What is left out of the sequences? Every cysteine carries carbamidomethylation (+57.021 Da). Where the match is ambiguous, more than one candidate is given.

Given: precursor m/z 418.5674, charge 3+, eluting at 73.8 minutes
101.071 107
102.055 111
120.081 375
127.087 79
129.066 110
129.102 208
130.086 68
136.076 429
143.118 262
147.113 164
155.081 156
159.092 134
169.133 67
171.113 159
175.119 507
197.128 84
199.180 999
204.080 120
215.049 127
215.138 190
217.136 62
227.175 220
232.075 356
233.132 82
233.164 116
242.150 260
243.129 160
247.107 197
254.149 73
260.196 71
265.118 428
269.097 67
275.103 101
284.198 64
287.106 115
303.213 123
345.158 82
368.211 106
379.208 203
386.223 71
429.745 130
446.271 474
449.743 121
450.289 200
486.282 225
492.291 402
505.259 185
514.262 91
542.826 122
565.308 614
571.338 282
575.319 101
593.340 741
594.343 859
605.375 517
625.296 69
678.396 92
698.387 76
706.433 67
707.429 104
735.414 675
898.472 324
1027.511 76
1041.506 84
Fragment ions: 175.119 y1 +R, 303.213 y2 +K, 565.308 y4 +DF, 678.396 y5 +I, 735.414 y6 +G, 368.211 y6^2, 898.472 y7 +Y, 449.743 y7^2, 1027.511 y8 +E, 514.262 y8^2, 227.175 b2 +LI, 505.259 y8-18^2, 199.180 a2, 102.055 Imm-E, 120.081 Imm-F, 136.076 Imm-Y
Best hit: LIEYGIDFKR
Assignment confidence: almost certain, 99%
Competing matches: nothing close
PTMs: none
Formula: C59H92N14O16
Calculated mass: 1252.6816 Da
Intensity explained: 36%
Further peaks fit a co-eluting peptide: ACLLGFR, 2+, precursor 418.73. Ions: 232.075 b2, 345.158 b3, 379.208 y3, 492.291 y4, 605.375 y5

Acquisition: Protease used: trypsin. Fragmentation was carried out by HCD, with Orbitrap Exploris 480 as the instrument.